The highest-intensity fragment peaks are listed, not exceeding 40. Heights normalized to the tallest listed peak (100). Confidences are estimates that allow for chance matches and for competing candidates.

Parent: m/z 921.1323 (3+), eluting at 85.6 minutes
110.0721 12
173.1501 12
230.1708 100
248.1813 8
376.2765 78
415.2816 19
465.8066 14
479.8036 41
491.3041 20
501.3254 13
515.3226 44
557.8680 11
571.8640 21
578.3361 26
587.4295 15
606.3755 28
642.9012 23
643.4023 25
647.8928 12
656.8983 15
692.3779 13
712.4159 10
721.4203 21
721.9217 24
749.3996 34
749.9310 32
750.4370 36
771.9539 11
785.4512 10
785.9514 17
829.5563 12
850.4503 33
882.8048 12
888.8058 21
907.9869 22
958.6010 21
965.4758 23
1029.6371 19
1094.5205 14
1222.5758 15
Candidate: [TMT6plex]-K[TMT6plex]LEEALS[Phospho]TEGAEDTGNSDK[TMT6plex]
ID confidence: 90%
Could also be: [TMT6plex]-K[TMT6plex]LEEALST[Phospho]EGAEDTGNSDK[TMT6plex] 5%
Localization is not certain.
PTMs: a TMT 6/10/11-plex tag on the N-terminus, a TMT 6/10/11-plex tag on K1, phosphorylation on S7 and a TMT 6/10/11-plex tag on K19
Elemental formula: C104[13C]12H193N25[15N]3O46P
Intensity explained: 78%
Bonds covered: 14 of 18
Source protein: Protein phosphatase 1G (Ppm1g, Q61074)
Protein positions: 518-536
Protein's organism: Mus musculus
Residues the ladder does not order: L2-E3, S7-E9, G10-A11
Annotated peaks (best match): tag ion (230.1708), y1 (376.2765), b3^2 (415.2816), b4^2 (479.8036), y2 (491.3041), b5^2 (515.3226), b6^2 (571.8640), y3 (578.3361), b1 (587.4295), b7-H3PO4^2 (606.3755), b8-H3PO4^2 (656.8983), y4 (692.3779), b9-H3PO4^2 (721.4203), b9-H3PO4^2+i (721.9217), y5 (749.3996), b10-H3PO4^2 (749.9310), b10-H3PO4^2+i (750.4370), b11-H3PO4^2 (785.4512), b11-H3PO4^2+i (785.9514), b3 (829.5563), y6 (850.4503), b4 (958.6010), y7 (965.4758), b5 (1029.6371), y8 (1094.5205), y10 (1222.5758)

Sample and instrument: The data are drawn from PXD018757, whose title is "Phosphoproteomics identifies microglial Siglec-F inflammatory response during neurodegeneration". Organism of origin: Mus musculus. Sample details: method: TMT labelled, phosphopeptide enrichment, LC-MS/MS. Protease for the digest: trypsin. Fragmentation was done with HCD.